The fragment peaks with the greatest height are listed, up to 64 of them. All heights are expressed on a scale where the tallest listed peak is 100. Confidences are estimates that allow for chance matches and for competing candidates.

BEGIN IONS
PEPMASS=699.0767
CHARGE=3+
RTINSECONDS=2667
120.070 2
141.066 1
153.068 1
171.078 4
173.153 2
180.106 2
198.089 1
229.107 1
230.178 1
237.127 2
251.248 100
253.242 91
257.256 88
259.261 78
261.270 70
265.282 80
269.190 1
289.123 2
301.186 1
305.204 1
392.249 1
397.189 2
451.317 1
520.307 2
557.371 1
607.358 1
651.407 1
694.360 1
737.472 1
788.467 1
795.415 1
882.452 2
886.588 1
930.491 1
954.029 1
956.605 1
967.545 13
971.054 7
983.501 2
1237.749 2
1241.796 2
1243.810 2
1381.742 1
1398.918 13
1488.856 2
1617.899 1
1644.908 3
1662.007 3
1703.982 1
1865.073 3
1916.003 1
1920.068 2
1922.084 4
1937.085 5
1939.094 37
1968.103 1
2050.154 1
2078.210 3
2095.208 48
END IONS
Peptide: [+304.2071]-SQSSTSTAGTK[+304.2071]K[+304.2071]
Probability correct: 90%
Next best: n/a
Modifications: a TMTpro tag on the N-terminus, a TMTpro tag on K11 and a TMTpro tag on K12
Elemental formula: C70[13C]21H158N18[15N]6O30
Share of listed intensity explained: 2%
Bonds covered: 6 of 11
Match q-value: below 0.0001
Measured neutral mass: 2094.208 Da
Stretches of unproven order: S3-T5, A8-K11
Marked peaks: 1644.91 [b_11]; 983.50 [b_7]; 520.31 [b_2]; 882.45 [b_6]; 795.42 [b_5]; 1703.98 [y_11]; 788.47 [y_10(2+)]; 451.32 [y_1]; 392.25 [b_1]

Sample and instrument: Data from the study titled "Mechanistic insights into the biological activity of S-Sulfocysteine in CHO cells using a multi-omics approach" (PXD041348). In terms of species, the sample is from Cricetulus griseus. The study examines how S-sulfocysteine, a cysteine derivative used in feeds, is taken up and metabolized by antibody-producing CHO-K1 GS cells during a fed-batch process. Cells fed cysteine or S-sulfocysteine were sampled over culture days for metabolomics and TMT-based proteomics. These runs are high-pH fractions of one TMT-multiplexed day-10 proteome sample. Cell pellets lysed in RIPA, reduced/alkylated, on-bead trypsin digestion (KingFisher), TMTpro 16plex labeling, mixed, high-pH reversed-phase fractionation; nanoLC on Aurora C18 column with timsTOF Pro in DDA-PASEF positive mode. Recorded for this sample: run type: fraction series; strain: CHO-K1 GS; material: cells; extract: tryptic peptides, high pH reversed-phase fraction; fraction: fraction 4. The sample was digested using trypsin. Instrument | timsTOF Pro.